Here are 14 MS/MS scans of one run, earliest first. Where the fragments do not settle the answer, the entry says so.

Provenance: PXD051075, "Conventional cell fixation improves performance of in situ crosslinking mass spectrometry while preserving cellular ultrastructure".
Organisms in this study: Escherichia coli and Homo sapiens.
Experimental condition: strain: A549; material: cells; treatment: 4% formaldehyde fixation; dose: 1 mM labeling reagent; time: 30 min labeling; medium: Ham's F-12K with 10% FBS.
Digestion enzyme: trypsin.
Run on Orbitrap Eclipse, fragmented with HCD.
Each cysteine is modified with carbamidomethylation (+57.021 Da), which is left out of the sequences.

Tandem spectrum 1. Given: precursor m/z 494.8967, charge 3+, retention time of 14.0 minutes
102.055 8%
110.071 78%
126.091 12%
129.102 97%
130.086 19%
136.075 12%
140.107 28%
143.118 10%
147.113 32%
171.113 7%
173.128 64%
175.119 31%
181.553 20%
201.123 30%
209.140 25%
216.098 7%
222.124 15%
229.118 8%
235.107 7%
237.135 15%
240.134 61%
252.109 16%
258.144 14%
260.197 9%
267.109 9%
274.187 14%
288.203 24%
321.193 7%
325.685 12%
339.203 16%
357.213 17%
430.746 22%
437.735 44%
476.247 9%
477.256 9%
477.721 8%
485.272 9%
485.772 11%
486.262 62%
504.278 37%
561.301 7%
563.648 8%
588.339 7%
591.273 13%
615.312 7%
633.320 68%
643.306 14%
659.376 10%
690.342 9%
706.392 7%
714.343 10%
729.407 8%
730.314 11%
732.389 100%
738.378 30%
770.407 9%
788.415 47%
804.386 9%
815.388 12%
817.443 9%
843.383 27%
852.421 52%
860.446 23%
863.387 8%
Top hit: no peptide assigned

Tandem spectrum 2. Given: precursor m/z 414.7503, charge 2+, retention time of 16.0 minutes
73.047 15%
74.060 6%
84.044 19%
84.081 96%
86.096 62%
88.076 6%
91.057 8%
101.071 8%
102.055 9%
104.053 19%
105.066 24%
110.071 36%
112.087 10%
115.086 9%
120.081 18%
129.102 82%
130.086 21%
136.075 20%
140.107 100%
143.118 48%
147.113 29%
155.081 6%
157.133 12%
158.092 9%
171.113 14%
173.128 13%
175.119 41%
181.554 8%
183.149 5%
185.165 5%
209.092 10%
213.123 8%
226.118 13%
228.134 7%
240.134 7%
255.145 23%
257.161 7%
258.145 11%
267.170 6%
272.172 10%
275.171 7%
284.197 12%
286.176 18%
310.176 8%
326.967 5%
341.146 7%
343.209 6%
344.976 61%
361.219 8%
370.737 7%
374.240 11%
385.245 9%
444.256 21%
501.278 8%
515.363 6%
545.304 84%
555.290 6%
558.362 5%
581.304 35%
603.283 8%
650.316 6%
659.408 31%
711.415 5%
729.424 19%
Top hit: VK(+56.03)TTAPR
Confidence: highly likely
Theoretical neutral mass: 827.4865 Da
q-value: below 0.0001
Ion assignments: y1 (175.119), y2 (272.172), y3 (343.209), y4 (444.256), y5 (545.304), y6 (729.424), b2 (284.197), b3 (385.245), y1-NH3 (158.092), y2-NH3 (255.145), y6-H2O (711.415), b2-NH3 (267.170), immonium T (74.060), immonium R-NH3 (112.087)

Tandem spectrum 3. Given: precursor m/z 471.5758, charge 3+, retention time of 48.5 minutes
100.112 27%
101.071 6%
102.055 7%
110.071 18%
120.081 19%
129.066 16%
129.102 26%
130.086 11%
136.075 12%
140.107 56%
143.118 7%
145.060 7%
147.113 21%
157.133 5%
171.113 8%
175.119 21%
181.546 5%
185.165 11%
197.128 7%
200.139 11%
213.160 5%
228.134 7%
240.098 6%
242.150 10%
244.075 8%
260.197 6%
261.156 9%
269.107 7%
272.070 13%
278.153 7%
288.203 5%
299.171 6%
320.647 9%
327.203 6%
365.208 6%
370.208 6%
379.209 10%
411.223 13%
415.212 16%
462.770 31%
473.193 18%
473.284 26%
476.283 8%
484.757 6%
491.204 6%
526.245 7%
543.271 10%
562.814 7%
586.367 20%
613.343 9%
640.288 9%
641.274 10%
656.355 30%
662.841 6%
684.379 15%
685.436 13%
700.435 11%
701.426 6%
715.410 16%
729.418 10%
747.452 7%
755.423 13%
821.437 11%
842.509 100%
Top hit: QCANK(+56.03)VLQHMK
Confidence: highly likely
Theoretical neutral mass: 1411.7064 Da
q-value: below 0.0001
Protein: Leucine-rich repeat-containing protein 59 (LRRC59, Q96AG4)
Ion assignments: y1 (147.113), y2 (278.153), y3 (415.212), y4 (543.271), y5 (656.355), y6 (755.423), y9^2 (562.814), y1-H2O (129.102), y1-NH3 (130.086), y4-NH3 (526.245), b2-NH3 (272.070), b5-H2O (640.288), b5-NH3 (641.274), b5-H2O^2 (320.647), a1 (101.071), internal ANK(+56.03) (370.208), internal LQH (379.209), immonium H (110.071)

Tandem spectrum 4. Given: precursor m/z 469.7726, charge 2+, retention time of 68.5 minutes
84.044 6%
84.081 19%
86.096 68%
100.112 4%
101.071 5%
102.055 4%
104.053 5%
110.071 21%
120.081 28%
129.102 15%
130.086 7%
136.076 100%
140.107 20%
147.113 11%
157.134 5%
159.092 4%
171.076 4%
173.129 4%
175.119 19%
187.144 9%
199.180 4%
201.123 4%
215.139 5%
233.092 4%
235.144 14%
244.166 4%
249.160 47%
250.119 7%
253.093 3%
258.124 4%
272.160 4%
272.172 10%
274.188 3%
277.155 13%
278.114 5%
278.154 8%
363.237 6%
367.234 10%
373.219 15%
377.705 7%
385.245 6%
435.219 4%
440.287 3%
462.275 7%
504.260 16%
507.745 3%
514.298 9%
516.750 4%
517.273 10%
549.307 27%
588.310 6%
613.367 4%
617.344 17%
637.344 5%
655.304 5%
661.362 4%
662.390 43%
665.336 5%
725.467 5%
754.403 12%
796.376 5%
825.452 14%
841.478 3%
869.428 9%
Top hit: LYISK(+56.03)MK
Confidence: highly likely
Theoretical neutral mass: 937.5307 Da
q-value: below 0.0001
Ion assignments: y1 (147.113), y2 (278.154), y3 (462.275), y4 (549.307), y5 (662.390), y6 (825.452), b2 (277.155), y1-H2O (129.102), y1-NH3 (130.086), a2 (249.160), internal IS-CO (173.129), internal IS (201.123), internal SK(+56.03)-CO (244.166), internal SK(+56.03) (272.160), internal ISK(+56.03)-H2O (367.234), internal ISK(+56.03) (385.245), immonium K-NH3 (84.081), immonium L/I (86.096), immonium M (104.053), immonium Y (136.076)

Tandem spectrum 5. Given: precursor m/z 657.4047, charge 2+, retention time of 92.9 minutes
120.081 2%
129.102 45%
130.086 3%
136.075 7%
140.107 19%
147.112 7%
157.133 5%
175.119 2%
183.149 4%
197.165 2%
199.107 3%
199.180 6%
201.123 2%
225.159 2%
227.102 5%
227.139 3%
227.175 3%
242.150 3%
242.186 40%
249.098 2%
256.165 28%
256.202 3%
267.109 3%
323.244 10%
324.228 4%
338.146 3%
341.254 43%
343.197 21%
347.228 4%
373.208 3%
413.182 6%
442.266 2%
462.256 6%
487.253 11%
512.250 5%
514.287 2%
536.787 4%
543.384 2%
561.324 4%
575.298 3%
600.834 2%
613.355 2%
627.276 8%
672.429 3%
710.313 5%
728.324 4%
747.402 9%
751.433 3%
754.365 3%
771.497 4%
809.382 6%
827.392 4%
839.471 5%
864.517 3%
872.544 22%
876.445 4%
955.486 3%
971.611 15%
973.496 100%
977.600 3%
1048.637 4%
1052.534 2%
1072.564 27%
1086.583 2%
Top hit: TGK(+56.03)VTVEK(+56.03)VIK
Confidence: about even
Ion assignments: y1 (147.112), y4 (543.384), y5 (672.429), y6 (771.497), y7 (872.544), y8 (971.611), b3 (343.197), b4 (442.266), y1-H2O (129.102), y1-NH3 (130.086), y2-H2O (242.186), y3-H2O (341.254)

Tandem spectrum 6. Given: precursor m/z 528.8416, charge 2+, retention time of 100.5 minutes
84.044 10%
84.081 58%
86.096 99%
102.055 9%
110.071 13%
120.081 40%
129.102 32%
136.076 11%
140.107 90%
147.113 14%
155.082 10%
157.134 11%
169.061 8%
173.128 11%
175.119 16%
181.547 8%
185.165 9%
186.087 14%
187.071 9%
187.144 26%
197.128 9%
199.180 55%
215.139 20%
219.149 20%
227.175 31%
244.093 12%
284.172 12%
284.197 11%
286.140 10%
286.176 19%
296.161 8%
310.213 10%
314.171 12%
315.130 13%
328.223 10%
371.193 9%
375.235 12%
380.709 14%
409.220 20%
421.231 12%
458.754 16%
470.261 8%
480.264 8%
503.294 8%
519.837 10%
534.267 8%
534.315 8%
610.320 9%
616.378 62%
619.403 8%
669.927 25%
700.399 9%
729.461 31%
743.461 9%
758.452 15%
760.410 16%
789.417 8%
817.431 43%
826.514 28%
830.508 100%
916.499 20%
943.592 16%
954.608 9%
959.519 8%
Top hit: ILTLGK(+56.03)LSR
Confidence: highly likely
Theoretical neutral mass: 1055.6703 Da
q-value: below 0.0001
Protein: Poly [ADP-ribose] polymerase 1 (PARP1, P09874)
Ion assignments: y1 (175.119), y3 (375.235), y5 (616.378), y6 (729.461), y7 (830.508), y8 (943.592), b2 (227.175), b3 (328.223), b3-H2O (310.213), a2 (199.180), precursor-H2O^2 (519.837), immonium L/I (86.096)

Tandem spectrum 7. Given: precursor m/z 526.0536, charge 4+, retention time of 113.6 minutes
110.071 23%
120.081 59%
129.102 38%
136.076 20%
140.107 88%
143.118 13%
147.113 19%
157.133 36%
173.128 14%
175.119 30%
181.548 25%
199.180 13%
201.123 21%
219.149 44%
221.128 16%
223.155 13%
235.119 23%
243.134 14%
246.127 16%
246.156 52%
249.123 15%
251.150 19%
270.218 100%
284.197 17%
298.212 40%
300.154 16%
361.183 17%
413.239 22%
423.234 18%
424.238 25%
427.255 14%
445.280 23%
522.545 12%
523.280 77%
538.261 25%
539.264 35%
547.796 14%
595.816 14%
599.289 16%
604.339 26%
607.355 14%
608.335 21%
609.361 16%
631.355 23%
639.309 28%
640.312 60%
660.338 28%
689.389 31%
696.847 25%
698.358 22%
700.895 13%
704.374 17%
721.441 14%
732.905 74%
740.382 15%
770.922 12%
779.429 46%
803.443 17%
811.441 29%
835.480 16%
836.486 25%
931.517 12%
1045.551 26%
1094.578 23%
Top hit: K(+56.03)IFVGTK(+56.03)GIPHLVTHDAR
Confidence: highly likely
Theoretical neutral mass: 2100.1844 Da
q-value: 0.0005
Protein: Small ribosomal subunit protein eS4, X isoform (RPS4X, P62701)
Ion assignments: y1 (175.119), y2 (246.156), y3 (361.183), y5 (599.289), y6 (698.358), y7 (811.441), y9 (1045.551), y9^2 (523.280), y11^2 (608.335), y14^2 (779.429), b2 (298.212), b3 (445.280), y14-NH3^2 (770.922), a1 (157.133), a2 (270.218), immonium H (110.071), immonium F (120.081)

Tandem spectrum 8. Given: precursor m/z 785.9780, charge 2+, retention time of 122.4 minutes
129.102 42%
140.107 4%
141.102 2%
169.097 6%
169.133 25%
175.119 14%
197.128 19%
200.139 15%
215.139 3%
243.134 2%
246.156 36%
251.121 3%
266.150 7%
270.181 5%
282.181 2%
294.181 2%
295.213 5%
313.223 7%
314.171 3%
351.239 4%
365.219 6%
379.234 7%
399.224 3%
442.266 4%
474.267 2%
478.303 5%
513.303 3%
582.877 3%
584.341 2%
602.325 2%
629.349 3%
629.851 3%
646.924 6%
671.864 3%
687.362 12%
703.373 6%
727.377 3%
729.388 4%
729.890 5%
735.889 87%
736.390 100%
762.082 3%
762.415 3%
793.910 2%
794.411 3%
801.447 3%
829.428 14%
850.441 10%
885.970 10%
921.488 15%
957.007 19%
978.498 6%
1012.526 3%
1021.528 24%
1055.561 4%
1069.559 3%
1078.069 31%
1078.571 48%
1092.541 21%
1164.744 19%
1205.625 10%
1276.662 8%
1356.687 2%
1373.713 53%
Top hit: no reliable match

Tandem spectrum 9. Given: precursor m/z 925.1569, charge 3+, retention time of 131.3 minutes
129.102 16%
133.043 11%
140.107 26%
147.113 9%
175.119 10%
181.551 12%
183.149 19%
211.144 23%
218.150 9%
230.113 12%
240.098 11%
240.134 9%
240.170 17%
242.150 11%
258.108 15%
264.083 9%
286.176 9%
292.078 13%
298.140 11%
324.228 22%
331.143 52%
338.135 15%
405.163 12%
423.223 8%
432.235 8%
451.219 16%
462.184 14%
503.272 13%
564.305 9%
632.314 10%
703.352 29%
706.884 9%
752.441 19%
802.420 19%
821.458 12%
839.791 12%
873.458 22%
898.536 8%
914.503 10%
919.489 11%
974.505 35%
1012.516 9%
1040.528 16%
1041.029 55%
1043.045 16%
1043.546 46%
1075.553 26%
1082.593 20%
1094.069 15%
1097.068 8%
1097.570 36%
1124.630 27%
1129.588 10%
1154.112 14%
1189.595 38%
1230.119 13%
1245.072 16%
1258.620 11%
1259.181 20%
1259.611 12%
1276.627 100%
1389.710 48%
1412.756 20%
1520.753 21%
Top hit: QEPLLIGSTK(+56.03)SNMGHPEPASGLAALAK
Confidence: less likely
Ion assignments: y1 (147.113), y2 (218.150), y10 (898.536), y12 (1124.630), y21^2 (1040.528), y22^2 (1097.068), b2 (258.108), y1-H2O (129.102), b2-H2O (240.098), b3-NH3 (338.135), b4-NH3 (451.219), b5-NH3 (564.305), a2 (230.113), precursor-NH3^3 (919.489)

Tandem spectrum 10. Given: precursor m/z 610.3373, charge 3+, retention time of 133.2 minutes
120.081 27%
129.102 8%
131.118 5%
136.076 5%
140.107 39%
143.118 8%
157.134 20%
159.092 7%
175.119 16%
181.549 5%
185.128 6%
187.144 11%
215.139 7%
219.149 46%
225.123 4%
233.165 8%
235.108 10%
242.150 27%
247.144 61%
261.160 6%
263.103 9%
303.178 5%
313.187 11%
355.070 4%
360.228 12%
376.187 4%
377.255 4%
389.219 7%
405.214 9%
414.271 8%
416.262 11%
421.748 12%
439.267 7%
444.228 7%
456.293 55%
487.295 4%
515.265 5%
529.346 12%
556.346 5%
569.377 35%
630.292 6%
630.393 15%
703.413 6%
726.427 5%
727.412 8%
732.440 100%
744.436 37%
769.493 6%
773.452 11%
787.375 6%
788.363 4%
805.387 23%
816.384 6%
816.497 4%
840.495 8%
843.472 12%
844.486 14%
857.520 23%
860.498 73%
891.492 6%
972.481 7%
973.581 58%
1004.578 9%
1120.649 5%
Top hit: K(+56.03)QMADTGK(+56.03)LNTLLQR
Confidence: more likely than not
Competing matches: (+56.03)-KQMADTGK(+56.03)LNTLLQR, less likely
The fragments leave the site open.
Protein: Heterogeneous nuclear ribonucleoprotein U (HNRNPU, Q00839)
Ion assignments (first sequence): y1 (175.119), y2 (303.178), y3 (416.262), y4 (529.346), y5 (630.393), y6 (744.436), y7 (857.520), b2 (313.187), b3 (444.228), b4 (515.265), b5 (630.292), b7 (788.363), b8 (972.481), y6-H2O (726.427), y6-NH3 (727.412), y7-NH3 (840.495), a1 (157.134)

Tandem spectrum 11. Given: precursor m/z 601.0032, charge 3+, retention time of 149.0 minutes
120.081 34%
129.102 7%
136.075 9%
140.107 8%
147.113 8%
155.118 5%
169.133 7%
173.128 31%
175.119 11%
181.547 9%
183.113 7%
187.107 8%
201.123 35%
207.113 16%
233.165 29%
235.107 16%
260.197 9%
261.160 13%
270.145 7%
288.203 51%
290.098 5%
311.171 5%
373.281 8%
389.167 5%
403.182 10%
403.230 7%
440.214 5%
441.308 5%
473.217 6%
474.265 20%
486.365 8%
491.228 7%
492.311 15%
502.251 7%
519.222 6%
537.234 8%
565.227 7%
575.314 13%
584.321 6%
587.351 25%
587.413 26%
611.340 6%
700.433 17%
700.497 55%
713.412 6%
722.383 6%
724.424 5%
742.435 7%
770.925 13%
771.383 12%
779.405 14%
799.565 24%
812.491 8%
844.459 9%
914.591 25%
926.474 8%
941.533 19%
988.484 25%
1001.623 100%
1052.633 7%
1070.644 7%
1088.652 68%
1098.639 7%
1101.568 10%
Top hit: IFDVRN(+0.98)GGQILIADLR
Confidence: highly likely
Theoretical neutral mass: 1799.9894 Da
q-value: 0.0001
Protein: Protein SEC13 homolog (SEC13, P55735)
Ion assignments: y1 (175.119), y2 (288.203), y3 (403.230), y4 (474.265), y5 (587.351), y6 (700.433), y13^2 (713.412), y14^2 (770.925), y15^2 (844.459), b2 (261.160), b9 (988.484), b10 (1101.568), a2 (233.165), immonium F (120.081)

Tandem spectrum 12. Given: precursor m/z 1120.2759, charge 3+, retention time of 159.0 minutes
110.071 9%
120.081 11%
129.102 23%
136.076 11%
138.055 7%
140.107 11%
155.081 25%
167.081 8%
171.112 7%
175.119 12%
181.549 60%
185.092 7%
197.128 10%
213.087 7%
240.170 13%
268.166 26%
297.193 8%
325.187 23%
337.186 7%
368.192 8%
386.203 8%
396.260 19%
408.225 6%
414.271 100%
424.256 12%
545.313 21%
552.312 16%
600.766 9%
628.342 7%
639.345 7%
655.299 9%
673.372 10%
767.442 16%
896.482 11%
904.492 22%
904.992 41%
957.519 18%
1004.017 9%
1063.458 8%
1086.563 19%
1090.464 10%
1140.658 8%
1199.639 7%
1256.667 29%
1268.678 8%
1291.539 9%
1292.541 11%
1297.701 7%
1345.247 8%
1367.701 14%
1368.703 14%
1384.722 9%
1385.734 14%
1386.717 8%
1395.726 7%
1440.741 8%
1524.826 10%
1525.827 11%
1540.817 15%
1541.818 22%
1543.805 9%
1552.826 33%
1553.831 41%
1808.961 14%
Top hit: SLGATGEIK(+56.03)GPTVGGGLPGIGVQGLEGNLQMPGIK
Confidence: about even
Ion assignments: y4 (414.271), y5 (545.313), y6 (673.372), y6^2 (337.186), y9 (957.519), y10 (1086.563), y11 (1199.639), y12 (1256.667), y13 (1384.722), y15 (1540.817), y18^2 (904.492), y1-H2O (129.102), y4-H2O (396.260), y13-NH3 (1367.701), b9-NH3 (896.482), internal GLP (268.166), internal GGLP (325.187), internal PGIGV (424.256), internal PGIGVQ (552.312), y18^2 13C (904.992), y13-NH3 13C (1368.703), y13 13C (1385.734), y15 13C (1541.818)

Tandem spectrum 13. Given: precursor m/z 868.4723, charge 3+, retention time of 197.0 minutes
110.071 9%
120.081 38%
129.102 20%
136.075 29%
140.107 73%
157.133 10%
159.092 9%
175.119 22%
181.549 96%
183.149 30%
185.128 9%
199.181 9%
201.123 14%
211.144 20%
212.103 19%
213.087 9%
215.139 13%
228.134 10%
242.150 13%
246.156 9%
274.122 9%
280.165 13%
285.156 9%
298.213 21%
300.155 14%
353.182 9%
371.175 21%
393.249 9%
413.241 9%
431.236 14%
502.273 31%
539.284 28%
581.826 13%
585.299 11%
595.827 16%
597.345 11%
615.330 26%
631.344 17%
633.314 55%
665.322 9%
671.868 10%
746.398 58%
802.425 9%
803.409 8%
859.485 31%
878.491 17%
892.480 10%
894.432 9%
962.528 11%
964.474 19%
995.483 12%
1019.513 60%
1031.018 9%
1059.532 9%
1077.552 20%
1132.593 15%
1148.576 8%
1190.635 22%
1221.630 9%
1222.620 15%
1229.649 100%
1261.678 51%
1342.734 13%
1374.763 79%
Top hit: LK(+56.03)DALLDHDLALPLCLLMAQQR
Confidence: highly likely
Theoretical neutral mass: 2602.3975 Da
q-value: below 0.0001
Protein: THO complex subunit 2 (THOC2, Q8NI27)
Ion assignments: y1 (175.119), y3 (431.236), y4 (502.273), y5 (633.314), y6 (746.398), y7 (859.485), y8 (1019.513), y9 (1132.593), y10 (1229.649), y10^2 (615.330), y11 (1342.734), y11^2 (671.868), b2 (298.213), b3 (413.241), b8 (962.528), b9 (1077.552), b9^2 (539.284), b10 (1190.635), b10^2 (595.827), b11 (1261.678), b11^2 (631.344), b12 (1374.763), internal AL-CO (157.133), internal LP-CO (183.149), internal AL (185.128), internal LP (211.144), internal LC (274.122), internal K(+56.03)D (300.155), internal PLC (371.175), internal PLCLL (597.345), immonium H (110.071)

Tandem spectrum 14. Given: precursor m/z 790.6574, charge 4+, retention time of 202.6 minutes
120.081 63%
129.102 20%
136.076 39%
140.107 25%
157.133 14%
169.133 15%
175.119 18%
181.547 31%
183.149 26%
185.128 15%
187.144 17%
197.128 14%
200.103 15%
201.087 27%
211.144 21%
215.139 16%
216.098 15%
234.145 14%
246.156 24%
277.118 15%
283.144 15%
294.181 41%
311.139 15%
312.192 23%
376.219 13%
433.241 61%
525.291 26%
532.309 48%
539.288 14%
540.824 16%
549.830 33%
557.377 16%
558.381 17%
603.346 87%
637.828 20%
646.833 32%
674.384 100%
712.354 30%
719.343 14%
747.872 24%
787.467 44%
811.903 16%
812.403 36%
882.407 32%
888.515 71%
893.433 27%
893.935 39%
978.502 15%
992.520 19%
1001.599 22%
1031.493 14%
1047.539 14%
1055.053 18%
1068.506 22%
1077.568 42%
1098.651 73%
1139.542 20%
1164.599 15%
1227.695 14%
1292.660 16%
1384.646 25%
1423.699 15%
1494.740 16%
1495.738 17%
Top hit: AEASQLGHK(+56.03)VSQMAQYFEPLTLAAVGAASK
Confidence: about even
Ion assignments: y2 (234.145), y4 (376.219), y5 (433.241), y6 (532.309), y7 (603.346), y8 (674.384), y9 (787.467), y10 (888.515), y11 (1001.599), y12 (1098.651), y12^2 (549.830), y13 (1227.695), b2 (201.087), b9 (978.502), b10 (1077.568), b10^2 (539.288), b11 (1164.599), b12 (1292.660), b12^2 (646.833), b13 (1423.699), b13^2 (712.354), b14 (1494.740), b14^2 (747.872), b15^2 (811.903), b16^2 (893.433), b18^2 (1031.493), y1-H2O (129.102), y12-H2O^2 (540.824), b12-H2O^2 (637.828), internal LA-CO (157.133), internal PL-CO (183.149), internal LA (185.128), internal LT-CO (187.144), internal LT-H2O (197.128), internal AQ (200.103), internal PL (211.144), internal LT (215.139), internal SQ (216.098), internal FE (277.118), internal YF-CO (283.144), internal PLT-H2O (294.181), internal YF (311.139), internal PLT (312.192), immonium F (120.081), immonium Y (136.076), b16^2 13C (893.935), b14 13C (1495.738)